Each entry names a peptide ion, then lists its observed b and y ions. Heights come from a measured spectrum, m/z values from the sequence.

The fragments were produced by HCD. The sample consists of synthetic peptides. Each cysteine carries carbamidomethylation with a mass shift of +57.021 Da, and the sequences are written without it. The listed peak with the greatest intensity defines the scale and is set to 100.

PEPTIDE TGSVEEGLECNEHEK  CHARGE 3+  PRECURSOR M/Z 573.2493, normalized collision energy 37
  147.113 31.01 (y1+)
  159.076 85.01 (b2+)
  246.108 41.99 (b3+)
  276.155 22.00 (y2+)
  345.177 9.00 (b4+)
  408.669 5.00 (y6++)
  413.214 56.98 (y3+)
  473.190 15.00 (y7++)
  474.219 3.00 (b5+)
  529.732 5.00 (y8++)
  542.257 22.00 (y4+)
  558.243 28.00 (y9++)
  622.764 8.00 (y10++)
  656.300 38.99 (y5+)
  687.286 12.00 (y11++)
  816.331 99.02 (y6+)
  945.373 100.00 (y7+)
  1058.457 17.00 (y8+)
  1115.479 62.99 (y9+)
  1244.521 20.00 (y10+)
  1373.564 10.00 (y11+)

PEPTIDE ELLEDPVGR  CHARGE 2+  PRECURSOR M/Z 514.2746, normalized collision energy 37
  175.119 8.00 (y1+)
  214.634 3.00 (y4++)
  232.140 6.00 (y2+)
  243.134 22.00 (b2+)
  331.209 2.00 (y3+)
  428.262 100.00 (y4+)
  543.289 18.99 (y5+)
  672.331 22.00 (y6+)
  785.415 20.00 (y7+)

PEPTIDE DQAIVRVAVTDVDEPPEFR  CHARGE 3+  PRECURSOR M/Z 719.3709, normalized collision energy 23
  175.119 9.38 (y1+)
  244.093 25.00 (b2+)
  315.130 21.88 (b3+)
  322.187 6.25 (y2+)
  323.171 53.12 (y5++)
  427.248 6.25 (b8++)
  428.214 9.38 (b4+)
  476.782 12.50 (b9++)
  527.306 9.38 (b10++)
  548.283 18.75 (y4+)
  584.820 31.25 (b11++)
  634.354 9.38 (b12++)
  645.336 100.00 (y5+)
  691.867 12.50 (b13++)
  756.389 6.25 (b14++)
  774.378 25.00 (y6+)
  782.452 6.25 (b7+)
  815.415 9.38 (y14++)
  853.489 25.00 (b8+)
  864.949 15.62 (y15++)
  889.405 56.25 (y7+)
  921.491 9.38 (y16++)
  952.557 25.00 (b9+)
  957.010 43.75 (y17++)
  988.473 12.50 (y8+)
  1053.605 9.38 (b10+)
  1103.500 9.38 (y9+)
  1168.632 15.62 (b11+)
  1204.548 9.38 (y10+)
  1267.700 6.25 (b12+)
  1511.770 15.62 (b14+)